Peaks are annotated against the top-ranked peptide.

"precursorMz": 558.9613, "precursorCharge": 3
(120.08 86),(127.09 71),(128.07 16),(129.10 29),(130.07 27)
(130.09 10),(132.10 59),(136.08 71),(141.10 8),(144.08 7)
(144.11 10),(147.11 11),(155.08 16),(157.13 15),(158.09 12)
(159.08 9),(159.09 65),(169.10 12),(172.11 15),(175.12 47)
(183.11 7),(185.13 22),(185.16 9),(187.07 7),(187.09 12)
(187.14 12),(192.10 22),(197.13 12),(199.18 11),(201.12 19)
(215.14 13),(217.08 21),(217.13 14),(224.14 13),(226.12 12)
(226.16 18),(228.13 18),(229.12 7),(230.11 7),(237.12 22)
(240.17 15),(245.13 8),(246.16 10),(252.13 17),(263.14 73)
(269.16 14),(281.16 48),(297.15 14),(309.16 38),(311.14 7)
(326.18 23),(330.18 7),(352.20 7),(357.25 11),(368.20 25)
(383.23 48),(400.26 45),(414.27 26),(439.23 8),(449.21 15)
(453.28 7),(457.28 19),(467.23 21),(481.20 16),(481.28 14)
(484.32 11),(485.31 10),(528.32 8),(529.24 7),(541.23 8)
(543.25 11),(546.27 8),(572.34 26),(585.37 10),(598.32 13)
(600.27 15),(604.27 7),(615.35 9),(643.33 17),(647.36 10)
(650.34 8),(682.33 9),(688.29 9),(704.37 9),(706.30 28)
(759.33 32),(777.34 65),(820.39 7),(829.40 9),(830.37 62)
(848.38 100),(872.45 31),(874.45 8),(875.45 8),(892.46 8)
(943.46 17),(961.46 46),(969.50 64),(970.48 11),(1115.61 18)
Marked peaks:
132.10,y1
136.08,imm. Y
226.12,int PAG
237.12,a2
297.15,int PAGA
326.18,int GPK[Carbamyl]
368.20,int PAGAA
383.23,y3-NH3
400.26,y3
457.28,y4
481.20,b4
481.28,int PAGAAL
528.32,y5
598.32,y6-NH3
615.35,y6
688.29,b7-H2O
706.30,b7
759.33,b8-H2O
777.34,b8
820.39,a9
830.37,b9-H2O
848.38,b9
943.46,b10-H2O
961.46,b10
Peptide: YTDTPAGAALVSAGPK[Carbamyl]L
Match confidence: fairly confident
Other candidates: none in contention
PTMs: carbamylation on K16; Formula: C74H119N19O25; Theoretical neutral mass: 1673.8625 Da; Cleavages seen: 10 of 16

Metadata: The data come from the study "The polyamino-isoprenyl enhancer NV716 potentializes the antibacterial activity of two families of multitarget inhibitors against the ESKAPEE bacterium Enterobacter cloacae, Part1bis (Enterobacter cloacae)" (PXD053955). The sample originates from Enterobacter cloacae. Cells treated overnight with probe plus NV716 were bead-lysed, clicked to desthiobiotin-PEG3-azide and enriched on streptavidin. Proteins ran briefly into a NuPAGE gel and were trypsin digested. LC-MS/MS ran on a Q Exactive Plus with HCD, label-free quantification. Recorded for this sample: strain: ATCC 23355; material: cell lysate; extract: streptavidin enrichment of click-labelled proteins. Protein cleavage by trypsin. Spectrometer: Q Exactive Plus. Fragments with a clear isotope pattern were recalculated as singly charged ions.